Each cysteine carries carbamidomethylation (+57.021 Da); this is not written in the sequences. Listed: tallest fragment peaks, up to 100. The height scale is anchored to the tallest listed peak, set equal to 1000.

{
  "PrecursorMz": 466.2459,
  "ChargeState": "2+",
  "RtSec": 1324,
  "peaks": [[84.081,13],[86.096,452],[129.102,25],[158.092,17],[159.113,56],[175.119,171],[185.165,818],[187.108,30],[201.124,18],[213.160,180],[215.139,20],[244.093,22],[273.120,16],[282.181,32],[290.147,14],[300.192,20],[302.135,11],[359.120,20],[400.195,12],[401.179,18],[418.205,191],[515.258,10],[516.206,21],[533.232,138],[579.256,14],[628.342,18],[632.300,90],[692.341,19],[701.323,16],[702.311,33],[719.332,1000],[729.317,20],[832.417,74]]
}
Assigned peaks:
- y1, 175.119
- y2, 290.147
- y3, 418.205
- y4, 533.232
- y5, 632.300
- y6, 719.332
- y7, 832.417
- b2, 213.160
- b3, 300.192
- y1-NH3, 158.092
- y2-NH3, 273.120
- y3-H2O, 400.195
- y3-NH3, 401.179
- y4-NH3, 516.206
- y6-H2O, 701.323
- y6-NH3, 702.311
- b3-H2O, 282.181
- a2, 185.165
- int SV-CO, 159.113
- int SV, 187.108
- int IS, 201.124
- int DQ, 244.093
- int SVD, 302.135
- int DQD, 359.120
- Imm-L/I, 86.096
Sequences that fit: {"VISVDQDR": "99%"}
Monoisotopic mass: 930.4771 Da
Precursor error: +0.2 ppm
Intensity explained: 96%
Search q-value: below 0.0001

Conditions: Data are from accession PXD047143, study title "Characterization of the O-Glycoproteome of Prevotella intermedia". Derived from Prevotella intermedia ATCC 25611 = DSM 20706. Recorded for this sample: strain: ATCC 25611. Cleaved with trypsin. The data come from Orbitrap Fusion Lumos.